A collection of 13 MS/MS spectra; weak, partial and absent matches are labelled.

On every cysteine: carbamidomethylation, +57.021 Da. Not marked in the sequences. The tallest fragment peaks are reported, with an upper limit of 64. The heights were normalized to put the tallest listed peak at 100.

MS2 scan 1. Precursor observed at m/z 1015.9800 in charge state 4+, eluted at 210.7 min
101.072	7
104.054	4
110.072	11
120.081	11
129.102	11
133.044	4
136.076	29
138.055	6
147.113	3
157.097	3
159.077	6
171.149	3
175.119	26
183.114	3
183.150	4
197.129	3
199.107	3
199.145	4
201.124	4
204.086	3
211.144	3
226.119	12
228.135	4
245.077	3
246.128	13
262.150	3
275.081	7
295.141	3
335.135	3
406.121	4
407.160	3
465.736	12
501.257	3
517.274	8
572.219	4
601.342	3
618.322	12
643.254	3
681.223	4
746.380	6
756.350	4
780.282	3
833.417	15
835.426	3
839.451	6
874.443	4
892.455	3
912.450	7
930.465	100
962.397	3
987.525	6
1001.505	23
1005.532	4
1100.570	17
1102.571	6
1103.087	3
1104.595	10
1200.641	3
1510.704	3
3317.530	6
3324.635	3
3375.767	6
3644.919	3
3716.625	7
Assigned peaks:
- 175.119: y1 +R
- 517.274: y4 +LND
- 618.322: y5 +T
- 746.380: y6 +Q
- 833.417: y7 +S
- 930.465: y8 +P
- 465.736: y8^2+
- 1001.505: y9 +A
- 501.257: y9^2+
- 1100.570: y10 +V
- 892.455: y25^3+
- 407.160: b4
- 681.223: b6 +NC
- 835.426: y16-NH3^2+
- 962.397: b9-H2O
- 159.077: a2
- 171.149: int. VV-CO
- 183.114: int. VT-H2O
- 183.150: int. PL-CO
- 199.145: int. VV
- 201.124: int. VT
- 211.144: int. PL
- 228.135: int. NL
- 275.081: int. NC
- 335.135: int. YGN
- 406.121: int. CNM
- 101.072: imm(Q)
- 104.054: imm(M)
- 110.072: imm(H)
- 133.044: imm(C(cam))
- 136.076: imm(Y)
Call: DAYGNCVTVCNMENLDPLGIHTGESIVVAPSQTLNDR selected as M+1
P(correct): 85%
Lower-ranked matches: other (15%)
Elemental formula: C169H271N49O61S3
Calculated monoisotopic mass: 4058.8772 Da
Share of listed intensity explained: 66%
Protein match: Multifunctional protein CAD (CAD, P27708)

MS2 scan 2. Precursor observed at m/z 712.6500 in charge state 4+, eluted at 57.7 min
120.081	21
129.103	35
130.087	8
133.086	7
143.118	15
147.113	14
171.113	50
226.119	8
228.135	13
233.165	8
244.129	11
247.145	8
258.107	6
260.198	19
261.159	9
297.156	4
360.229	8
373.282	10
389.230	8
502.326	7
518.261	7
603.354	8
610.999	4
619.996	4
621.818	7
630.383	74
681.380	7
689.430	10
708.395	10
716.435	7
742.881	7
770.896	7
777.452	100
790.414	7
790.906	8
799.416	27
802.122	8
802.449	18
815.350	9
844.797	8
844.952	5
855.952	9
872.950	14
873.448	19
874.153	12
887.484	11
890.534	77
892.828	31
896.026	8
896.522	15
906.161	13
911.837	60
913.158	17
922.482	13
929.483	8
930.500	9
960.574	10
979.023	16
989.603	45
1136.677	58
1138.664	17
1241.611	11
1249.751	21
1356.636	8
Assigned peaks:
- 147.113: y1 +K
- 260.198: y2 +L
- 373.282: y3 +I
- 502.326: y4 +E
- 630.383: y6 +GA
- 777.452: y7 +F
- 389.230: y7^2+
- 890.534: y8 +L
- 989.603: y9 +V
- 1136.677: y10 +F
- 1249.751: y11 +L
- 689.430: y12^2+ +K
- 896.026: y16^2+
- 802.122: y21^3+
- 892.828: y24^3+ +GSQ
- 911.837: y25^3+ +G
- 171.113: b2 +LG
- 228.135: b3 +G
- 815.350: b8
- 1241.611: b12
- 799.416: b15^2+ +IDK
- 855.952: b16^2+ +L
- 929.483: b17^2+ +F
- 619.996: b17^3+
- 979.023: b18^2+ +V
- 129.103: y1-H2O
- 130.087: y1-NH3
- 297.156: b4-H2O
- 790.414: b15-H2O^2+
- 790.906: b15-NH3^2+
- 143.118: a2
- 233.165: int. LF-CO
- 244.129: int. DK
- 247.145: int. FV
- 258.107: int. QE
- 261.159: int. LF
- 360.229: int. LFV
- 120.081: imm(F)
- 802.449: y21^3+ iso1
- 896.522: y16^2+ iso1
Call: LGGSQEDQIKNAIDKLFVLFGAEILK selected as M+1
P(correct): 90%
Lower-ranked matches: none in contention
Elemental formula: C130H212N32O39
Calculated monoisotopic mass: 2845.5589 Da
Share of listed intensity explained: 79%
Protein match: Transaldolase (TALDO1, P37837)

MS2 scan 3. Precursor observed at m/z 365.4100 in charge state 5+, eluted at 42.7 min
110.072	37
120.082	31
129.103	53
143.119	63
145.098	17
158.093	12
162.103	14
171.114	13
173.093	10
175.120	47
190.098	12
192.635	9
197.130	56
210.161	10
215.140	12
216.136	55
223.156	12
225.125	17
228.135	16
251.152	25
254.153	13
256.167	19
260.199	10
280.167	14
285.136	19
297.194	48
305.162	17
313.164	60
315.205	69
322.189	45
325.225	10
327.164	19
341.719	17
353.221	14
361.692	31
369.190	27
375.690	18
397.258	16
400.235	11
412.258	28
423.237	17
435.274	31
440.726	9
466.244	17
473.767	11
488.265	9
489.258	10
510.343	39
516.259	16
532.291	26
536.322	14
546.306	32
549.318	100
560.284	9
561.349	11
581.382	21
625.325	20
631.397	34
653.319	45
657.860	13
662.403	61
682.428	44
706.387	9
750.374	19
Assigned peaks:
- 175.120: y1 +R
- 322.189: y2 +F
- 435.274: y3 +L
- 549.318: y4 +N
- 662.403: y5 +I
- 400.235: y6^2+ +H
- 473.767: y7^2+ +F
- 657.860: y10^2+ +PRD
- 706.387: y11^2+ +P
- 216.136: b2 +SK
- 315.205: b3 +V
- 412.258: b4 +P
- 158.093: y1-NH3
- 305.162: y2-NH3
- 532.291: y4-NH3
- 297.194: b3-H2O
- 325.225: int. KVP
- 369.190: int. PRD
- 466.244: int. PPRD
- 516.259: int. PRDF
- 653.319: int. PRDFH
- 750.374: int. PPRDFH
- 110.072: imm(H)
- 120.082: imm(F)
Call: SKVPPPRDFHINLFR
P(correct): 99%
Lower-ranked matches: none in contention
Elemental formula: C85H131N25O20
Calculated monoisotopic mass: 1822.0002 Da
Share of listed intensity explained: 48%
Protein match: Complement C2 (C2, P06681)

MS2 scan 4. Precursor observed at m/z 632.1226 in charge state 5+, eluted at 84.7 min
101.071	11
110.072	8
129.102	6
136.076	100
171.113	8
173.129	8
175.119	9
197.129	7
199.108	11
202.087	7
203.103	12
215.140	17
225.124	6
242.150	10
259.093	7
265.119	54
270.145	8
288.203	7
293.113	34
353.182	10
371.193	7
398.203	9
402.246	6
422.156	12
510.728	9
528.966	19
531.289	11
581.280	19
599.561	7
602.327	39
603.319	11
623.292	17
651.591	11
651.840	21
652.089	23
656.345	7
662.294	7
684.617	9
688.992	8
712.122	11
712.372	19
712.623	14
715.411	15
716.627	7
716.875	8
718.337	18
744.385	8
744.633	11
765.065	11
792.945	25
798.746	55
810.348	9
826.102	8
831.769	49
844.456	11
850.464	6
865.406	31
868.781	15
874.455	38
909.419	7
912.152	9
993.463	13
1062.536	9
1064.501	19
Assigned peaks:
- 175.119: y1 +R
- 402.246: y3 +IN
- 531.289: y4 +E
- 602.327: y5 +A
- 715.411: y6 +I
- 844.456: y7 +E
- 792.945: y13^2+
- 528.966: y13^3+
- 850.464: y14^2+ +D
- 765.065: y20^3+
- 798.746: y21^3+ +T
- 831.769: y22^3+ +V
- 874.455: y23^3+ +Q
- 912.152: y24^3+ +L
- 293.113: b2 +YE
- 422.156: b3 +E
- 265.119: a2
- 242.150: int. LQ
- 259.093: int. EE
- 353.182: int. ELQ-H2O
- 371.193: int. ELQ
- 101.071: imm(Q)
- 110.072: imm(H)
- 136.076: imm(Y)
Call: YEELQVTAGRHGDDLRNTKQEIAEINR selected as M+1
P(correct): 60%
Lower-ranked matches: YEELQ[+0.9840]VTAGRHGDDLRNTKQEIAEINR (30%)

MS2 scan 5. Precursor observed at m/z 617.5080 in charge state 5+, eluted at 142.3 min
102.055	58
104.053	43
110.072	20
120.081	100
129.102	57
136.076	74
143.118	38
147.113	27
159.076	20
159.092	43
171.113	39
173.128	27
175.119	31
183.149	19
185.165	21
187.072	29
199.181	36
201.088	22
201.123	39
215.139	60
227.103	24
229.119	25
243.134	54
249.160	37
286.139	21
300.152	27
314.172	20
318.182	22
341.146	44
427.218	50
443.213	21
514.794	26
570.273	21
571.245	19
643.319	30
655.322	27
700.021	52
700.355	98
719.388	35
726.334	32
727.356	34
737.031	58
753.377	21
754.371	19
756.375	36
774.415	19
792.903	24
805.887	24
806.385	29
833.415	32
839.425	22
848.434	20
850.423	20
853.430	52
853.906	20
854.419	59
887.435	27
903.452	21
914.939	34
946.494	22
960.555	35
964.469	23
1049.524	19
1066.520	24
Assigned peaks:
- 175.119: y1 +R
- 774.415: y6
- 903.452: y7 +E
- 1066.520: y8 +Y
- 655.322: y10^2+ +N[+0.9840]K
- 792.903: y12^2+ +FK
- 850.423: y13^2+ +D
- 914.939: y14^2+ +E
- 964.469: y15^2+ +V
- 643.319: y15^3+
- 1049.524: y17^2+ +GL
- 700.021: y17^3+
- 243.134: b2 +LE
- 314.172: b3 +A
- 443.213: b4 +E
- 727.356: b7 +LGN
- 215.139: a2
- 102.055: imm(E)
- 104.053: imm(M)
- 120.081: imm(F)
- 136.076: imm(Y)
- 700.355: y17^3+ iso1
Call: LEAELGNMQGLVEDFKN[+0.9840]KYEDEINKR
P(correct): 99%
Lower-ranked matches: none in contention
Elemental formula: C133H211N35O47S
Calculated monoisotopic mass: 3082.4917 Da
Share of listed intensity explained: 41%
Protein match: Keratin, type II cytoskeletal 8 (KRT8, P05787)

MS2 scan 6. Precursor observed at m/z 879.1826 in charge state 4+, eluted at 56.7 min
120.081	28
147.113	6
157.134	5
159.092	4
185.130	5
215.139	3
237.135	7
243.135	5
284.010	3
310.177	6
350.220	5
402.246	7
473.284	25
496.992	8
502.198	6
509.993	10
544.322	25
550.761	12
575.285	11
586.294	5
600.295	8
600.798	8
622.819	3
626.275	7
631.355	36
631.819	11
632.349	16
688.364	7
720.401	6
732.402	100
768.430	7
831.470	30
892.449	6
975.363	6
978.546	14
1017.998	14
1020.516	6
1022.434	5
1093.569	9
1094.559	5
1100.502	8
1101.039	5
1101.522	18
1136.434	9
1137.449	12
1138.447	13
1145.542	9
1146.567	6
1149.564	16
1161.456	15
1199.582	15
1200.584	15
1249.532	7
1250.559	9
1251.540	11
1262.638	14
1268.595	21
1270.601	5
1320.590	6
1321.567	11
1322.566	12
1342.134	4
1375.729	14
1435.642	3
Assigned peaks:
- 402.246: y3 +NLR
- 473.284: y4 +A
- 544.322: y5 +A
- 631.355: y6 +S
- 732.402: y7 +T
- 831.470: y8 +V
- 978.546: y9 +F
- 1093.569: y10 +D
- 237.135: b2 +VH
- 350.220: b3 +L
- 720.401: b6 +AEK[+42.0106]
- 892.449: b8 +GD
- 1020.516: b10 +GA
- 1149.564: b11 +E
- 575.285: b11^2+
- 1262.638: b12 +L
- 631.819: b12^2+
- 1375.729: b13 +I
- 688.364: b13^2+
- 1017.998: b18^2+
- 1145.542: b21^2+ +PSA
- 1268.595: b23^2+ +MD
- 1342.134: b24^2+ +F
- 622.819: b12-H2O^2+
- 1101.039: b20-H2O^2+
- 1101.522: b20-NH3^2+
- 157.134: int. LA-CO
- 185.130: int. LA
- 215.139: int. EL-CO
- 243.135: int. EL
- 502.198: int. PSAMD
- 120.081: imm(F)
- 159.092: imm(W)
Call: VHLAEK[+42.0106]GDGAELIWDKDDPSAMDFVTSAANLR
P(correct): 55%
Lower-ranked matches: [+42.0106]-VHLAEKGDGAELIWDKDDPSAMDFVTSAANLR (45%)
The site of the modification is ambiguous.
Protein match: SUMO-activating enzyme subunit 2 (UBA2, Q9UBT2)

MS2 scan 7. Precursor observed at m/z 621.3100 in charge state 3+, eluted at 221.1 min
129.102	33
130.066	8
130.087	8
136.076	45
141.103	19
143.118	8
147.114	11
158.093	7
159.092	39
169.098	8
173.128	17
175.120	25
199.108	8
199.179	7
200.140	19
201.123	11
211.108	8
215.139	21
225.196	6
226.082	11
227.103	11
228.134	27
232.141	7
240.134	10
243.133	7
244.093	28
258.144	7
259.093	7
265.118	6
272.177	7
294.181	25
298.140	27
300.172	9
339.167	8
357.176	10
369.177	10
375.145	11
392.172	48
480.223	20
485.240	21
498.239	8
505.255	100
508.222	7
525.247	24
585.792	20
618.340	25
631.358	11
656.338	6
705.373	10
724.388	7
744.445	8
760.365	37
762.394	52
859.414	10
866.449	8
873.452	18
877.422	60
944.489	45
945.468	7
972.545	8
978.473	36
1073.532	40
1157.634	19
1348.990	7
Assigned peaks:
- 175.120: y1 +R
- 232.141: y2 +G
- 392.172: y3 +C
- 505.255: y4 +L
- 618.340: y5 +I
- 705.373: y6 +S
- 762.394: y7 +G
- 877.422: y8 +D
- 978.473: y9 +T
- 244.093: b2 +EN
- 357.176: b3 +L
- 656.338: b5 +WL
- 158.093: y1-NH3
- 375.145: y3-NH3
- 859.414: y8-H2O
- 1073.532: y10-H2O
- 226.082: b2-H2O
- 339.167: b3-H2O
- 525.247: b4-H2O
- 866.449: b7-H2O
- 173.128: int. SI-CO
- 200.140: int. NL-CO
- 201.123: int. SI
- 215.139: int. LT
- 228.134: int. NL
- 240.134: int. GSI-H2O
- 258.144: int. GSI
- 272.177: int. LW-CO
- 300.172: int. LW
- 159.092: imm(W)
Call: ENLWLN[+0.9840]LTDGSILCGR
P(correct): 98%
Lower-ranked matches: none in contention
Elemental formula: C80H128N22O27S
Calculated monoisotopic mass: 1860.9040 Da
Share of listed intensity explained: 58%
Protein match: Ubiquitin carboxyl-terminal hydrolase 5 (USP5, P45974)

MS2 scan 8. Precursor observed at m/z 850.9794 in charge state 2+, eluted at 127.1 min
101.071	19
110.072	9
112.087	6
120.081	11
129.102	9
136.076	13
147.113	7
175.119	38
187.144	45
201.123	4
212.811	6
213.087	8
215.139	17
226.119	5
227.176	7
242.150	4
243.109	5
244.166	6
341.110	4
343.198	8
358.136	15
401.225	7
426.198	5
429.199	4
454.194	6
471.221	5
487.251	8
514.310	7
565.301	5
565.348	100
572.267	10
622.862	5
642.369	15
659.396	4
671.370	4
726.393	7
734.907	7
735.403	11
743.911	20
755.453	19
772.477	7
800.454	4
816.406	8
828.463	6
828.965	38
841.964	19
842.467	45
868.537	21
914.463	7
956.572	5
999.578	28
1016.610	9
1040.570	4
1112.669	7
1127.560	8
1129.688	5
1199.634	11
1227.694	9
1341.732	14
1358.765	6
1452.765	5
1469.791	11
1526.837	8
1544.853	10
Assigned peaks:
- 175.119: y1 +R
- 659.396: y5
- 772.477: y6 +L
- 1016.610: y8 +ML
- 1129.688: y9 +I
- 565.348: y9^2+
- 622.862: y10^2+ +D
- 1358.765: y11 +N
- 743.911: y12^2+ +Q
- 800.454: y13^2+ +I
- 215.139: b2 +TI
- 343.198: b3 +Q
- 572.267: b5 +ND
- 1526.837: b13
- 401.225: y3-NH3
- 514.310: y4-NH3
- 642.369: y5-NH3
- 755.453: y6-NH3
- 868.537: y7-NH3
- 999.578: y8-NH3
- 1112.669: y9-NH3
- 1227.694: y10-NH3
- 1341.732: y11-NH3
- 671.370: y11-NH3^2+
- 1469.791: y12-NH3
- 734.907: y12-H2O^2+
- 735.403: y12-NH3^2+
- 187.144: a2
- 842.467: precursor-NH3^2+
- 201.123: int. LS
- 227.176: int. LL
- 242.150: int. IQ
- 243.109: int. QN
- 358.136: int. QND
- 471.221: int. IQND
- 101.071: imm(Q)
- 112.087: imm(R-NH3)
Call: TIQNDIMLLQLSRR
P(correct): 99%
Lower-ranked matches: none in contention
Elemental formula: C72H129N23O22S
Calculated monoisotopic mass: 1699.9403 Da
Share of listed intensity explained: 70%
Protein match: Cathepsin G (CTSG, P08311)

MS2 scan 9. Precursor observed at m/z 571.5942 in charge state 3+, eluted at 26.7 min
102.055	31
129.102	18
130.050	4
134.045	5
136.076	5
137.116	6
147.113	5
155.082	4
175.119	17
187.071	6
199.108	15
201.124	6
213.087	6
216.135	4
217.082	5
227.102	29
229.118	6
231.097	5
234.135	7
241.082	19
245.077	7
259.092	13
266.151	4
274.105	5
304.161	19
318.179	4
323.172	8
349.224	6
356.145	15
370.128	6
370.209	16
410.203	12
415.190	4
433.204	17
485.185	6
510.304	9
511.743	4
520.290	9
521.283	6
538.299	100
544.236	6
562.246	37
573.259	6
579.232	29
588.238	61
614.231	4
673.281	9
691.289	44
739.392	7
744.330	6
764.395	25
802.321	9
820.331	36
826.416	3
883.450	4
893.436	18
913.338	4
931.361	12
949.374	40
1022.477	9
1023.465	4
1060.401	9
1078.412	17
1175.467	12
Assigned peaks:
- 175.119: y1 +R
- 304.161: y2 +E
- 433.204: y3 +E
- 562.246: y4 +E
- 691.289: y5 +E
- 820.331: y6 +E
- 949.374: y7 +E
- 1078.412: y8 +E
- 1175.467: y9 +P
- 588.238: y9^2+
- 216.135: b2 +KS
- 370.209: b4 +GP
- 234.135: b5^2+ +P
- 538.299: b6 +A
- 318.179: b7^2+ +P
- 764.395: b8 +E
- 893.436: b9 +E
- 1022.477: b10 +E
- 511.743: b10^2+
- 415.190: y3-H2O
- 544.236: y4-H2O
- 673.281: y5-H2O
- 802.321: y6-H2O
- 931.361: y7-H2O
- 1060.401: y8-H2O
- 579.232: y9-H2O^2+
- 199.108: b2-NH3
- 520.290: b6-H2O
- 510.304: a6
- 155.082: int. GP
- 227.102: int. PE
- 231.097: int. EE-CO
- 241.082: int. EE-H2O
- 259.092: int. EE
- 266.151: int. PPA
- 323.172: int. GPPA
- 356.145: int. PEE
- 485.185: int. PEEE
- 614.231: int. PEEEE
- 102.055: imm(E)
Call: KSGPPAPEEEEEEER
P(correct): 99%
Lower-ranked matches: none in contention
Elemental formula: C70H109N19O31
Calculated monoisotopic mass: 1711.7537 Da
Share of listed intensity explained: 83%
Protein match: Sister chromatid cohesion protein PDS5 homolog B (PDS5B, Q9NTI5)

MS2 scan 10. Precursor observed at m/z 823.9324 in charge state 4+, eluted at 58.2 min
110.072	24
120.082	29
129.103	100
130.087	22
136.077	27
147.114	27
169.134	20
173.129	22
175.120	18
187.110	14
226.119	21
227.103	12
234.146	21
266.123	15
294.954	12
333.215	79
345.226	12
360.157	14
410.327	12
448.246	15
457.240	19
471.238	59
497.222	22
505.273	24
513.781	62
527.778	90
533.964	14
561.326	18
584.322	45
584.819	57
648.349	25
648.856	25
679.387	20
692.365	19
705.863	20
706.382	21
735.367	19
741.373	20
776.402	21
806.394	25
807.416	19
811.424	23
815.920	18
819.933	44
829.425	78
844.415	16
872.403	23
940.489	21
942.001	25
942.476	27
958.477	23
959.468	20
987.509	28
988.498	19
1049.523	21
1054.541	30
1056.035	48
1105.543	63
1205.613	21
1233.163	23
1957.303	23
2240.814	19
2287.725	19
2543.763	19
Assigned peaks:
- 147.114: y1 +K
- 234.146: y2 +S
- 333.215: y3 +V
- 448.246: y4 +D
- 561.326: y5 +L
- 692.365: y6 +M
- 829.425: y7 +H
- 958.477: y8 +E
- 1105.543: y9 +F
- 735.367: y12^2+ +HQV
- 942.001: y16^2+
- 471.238: b8^2+
- 1054.541: b9 +I
- 527.778: b9^2+
- 584.322: b10^2+ +L
- 648.349: b11^2+ +Q
- 705.863: b12^2+ +D
- 987.509: b25^3+
- 1049.523: b27^3+ +VS
- 129.103: y1-H2O
- 130.087: y1-NH3
- 811.424: y7-H2O
- 226.119: b2-H2O
- 227.103: b2-NH3
- 187.110: int. VS
- 497.222: int. HMLD
- 110.072: imm(H)
- 120.082: imm(F)
- 584.819: b10^2+ iso1
- 648.856: b11^2+ iso1
Call: KDGERHAFILQDTKALHQVFEHMLDVSK
P(correct): 99%
Lower-ranked matches: none in contention
Elemental formula: C146H230N42O43S
Calculated monoisotopic mass: 3291.6823 Da
Share of listed intensity explained: 58%
Protein match: Complement C2 (C2, P06681)

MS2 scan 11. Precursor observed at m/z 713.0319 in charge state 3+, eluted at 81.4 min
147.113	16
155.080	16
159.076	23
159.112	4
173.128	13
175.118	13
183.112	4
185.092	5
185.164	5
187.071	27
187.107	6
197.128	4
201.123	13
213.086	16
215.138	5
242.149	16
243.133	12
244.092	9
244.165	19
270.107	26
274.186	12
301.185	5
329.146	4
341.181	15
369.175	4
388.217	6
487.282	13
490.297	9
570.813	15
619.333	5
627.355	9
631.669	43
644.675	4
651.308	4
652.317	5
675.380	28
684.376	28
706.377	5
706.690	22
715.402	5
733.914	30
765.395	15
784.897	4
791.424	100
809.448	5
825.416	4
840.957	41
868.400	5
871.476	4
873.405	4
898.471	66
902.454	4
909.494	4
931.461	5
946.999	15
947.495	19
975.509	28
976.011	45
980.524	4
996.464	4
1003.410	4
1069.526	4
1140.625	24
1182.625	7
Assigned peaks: none
Call: unassigned

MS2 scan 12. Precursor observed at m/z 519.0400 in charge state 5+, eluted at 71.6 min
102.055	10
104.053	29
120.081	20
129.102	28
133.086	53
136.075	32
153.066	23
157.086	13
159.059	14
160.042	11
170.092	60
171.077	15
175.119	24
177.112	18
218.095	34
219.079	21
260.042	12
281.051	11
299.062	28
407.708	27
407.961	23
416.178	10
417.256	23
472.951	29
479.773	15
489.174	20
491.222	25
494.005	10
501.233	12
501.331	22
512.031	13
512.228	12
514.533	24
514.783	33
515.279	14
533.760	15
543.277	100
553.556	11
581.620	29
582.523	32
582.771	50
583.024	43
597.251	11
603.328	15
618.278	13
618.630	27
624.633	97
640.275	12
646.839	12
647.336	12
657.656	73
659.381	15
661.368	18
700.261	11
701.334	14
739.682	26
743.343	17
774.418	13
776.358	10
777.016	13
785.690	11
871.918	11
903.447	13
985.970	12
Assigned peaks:
- 175.119: y1 +R
- 417.256: y3 +NK
- 659.381: y5 +EI
- 774.418: y6 +D
- 903.447: y7 +E
- 533.760: y8^2+ +Y
- 543.277: y12^3+
- 871.918: y13^2+ +D
- 581.620: y13^3+
- 624.633: y14^3+ +E
- 985.970: y15^2+ +V
- 657.656: y15^3+
- 701.334: y16^3+ +M
- 739.682: y17^3+ +D
- 489.174: b4
- 218.095: a2
- 102.055: imm(E)
- 104.053: imm(M)
- 136.075: imm(Y)
Call: NMQDMVEDYRNKYEDEINKR selected as M+1
P(correct): 90%
Lower-ranked matches: none in contention
Elemental formula: C107H168N32O39S2
Calculated monoisotopic mass: 2589.1588 Da
Share of listed intensity explained: 39%
Protein match: Keratin, type II cytoskeletal 1 (KRT1, P04264)

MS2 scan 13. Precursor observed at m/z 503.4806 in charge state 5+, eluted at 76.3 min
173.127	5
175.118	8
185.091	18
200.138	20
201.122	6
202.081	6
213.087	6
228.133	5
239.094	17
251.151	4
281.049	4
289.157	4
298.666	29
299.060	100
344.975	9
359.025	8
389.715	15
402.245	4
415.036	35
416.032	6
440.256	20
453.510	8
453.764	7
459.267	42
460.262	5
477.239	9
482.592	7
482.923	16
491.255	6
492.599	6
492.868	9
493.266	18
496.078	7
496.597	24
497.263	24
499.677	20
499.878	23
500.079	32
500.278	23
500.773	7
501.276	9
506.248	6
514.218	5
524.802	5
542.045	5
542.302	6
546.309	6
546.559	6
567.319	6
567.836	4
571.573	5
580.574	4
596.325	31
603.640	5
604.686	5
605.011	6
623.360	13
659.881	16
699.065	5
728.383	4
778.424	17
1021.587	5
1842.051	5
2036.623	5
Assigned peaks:
- 175.118: y1 +R
- 289.157: y2 +N
- 402.245: y3 +L
- 459.267: y4 +G
- 596.325: y5 +H
- 298.666: y5^2+
- 1021.587: y9
- 567.836: y10^2+ +I
- 659.881: y12^2+ +PS
- 440.256: y12^3+
- 623.360: y17^3+
- 699.065: y19^3+ +NL
- 213.087: b2-NH3
- 514.218: b5-H2O
- 499.677: precursor-H2O^5+
- 499.878: precursor-NH3^5+
- 500.079: precursor-NH3^5+ iso1
- 500.278: precursor-NH3^5+ iso2
Call: QTTSNLGHLNKPSIQALIHGLNR selected as M+1
P(correct): 85%
Lower-ranked matches: other (15%)
Elemental formula: C108H182N36O33
Calculated monoisotopic mass: 2511.3670 Da
Share of listed intensity explained: 36%
Protein match: 26S proteasome non-ATPase regulatory subunit 14 (PSMD14, O00487)

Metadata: Origin (species): Homo sapiens. The peptides result from digestion with trypsin. The technique used to fragment the peptides was HCD.